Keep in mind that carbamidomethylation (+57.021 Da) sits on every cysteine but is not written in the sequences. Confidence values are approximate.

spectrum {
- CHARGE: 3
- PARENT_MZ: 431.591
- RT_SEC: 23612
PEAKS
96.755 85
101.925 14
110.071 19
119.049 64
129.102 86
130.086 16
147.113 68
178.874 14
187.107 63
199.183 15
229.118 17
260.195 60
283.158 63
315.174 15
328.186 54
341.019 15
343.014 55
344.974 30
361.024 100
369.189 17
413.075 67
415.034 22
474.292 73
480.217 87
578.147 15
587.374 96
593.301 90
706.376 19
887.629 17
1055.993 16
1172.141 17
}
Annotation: {"H immonium": 110.071, "y1-18": 129.102, "y1-17": 130.086, "y1": 147.113, "a2": 187.107, "LD internal": 229.118, "y2": 260.195, "LDV internal": 328.186, "y4": 474.292, "b4": 480.217, "y5": 587.374, "b5": 593.301, "b6": 706.376}
Peptide: DVHQLLLDVIK [99%]
Mods: none | Elemental formula: C59H101N15O17 | Calculated monoisotopic mass: 1291.7500 Da | Explained intensity: 54% | Cleavages seen: 6 of 10 | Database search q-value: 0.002 | From protein: NADPH--cytochrome P450 reductase (TRIADDRAFT_63169, B3RJK4) | Residues: 628-638

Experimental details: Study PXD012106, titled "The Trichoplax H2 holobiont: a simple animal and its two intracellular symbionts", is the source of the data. The origin of the sample is Trichoplax sp. H2. enzyme=trypsin. Mass spectrometer Q Exactive, fragmentation HCD.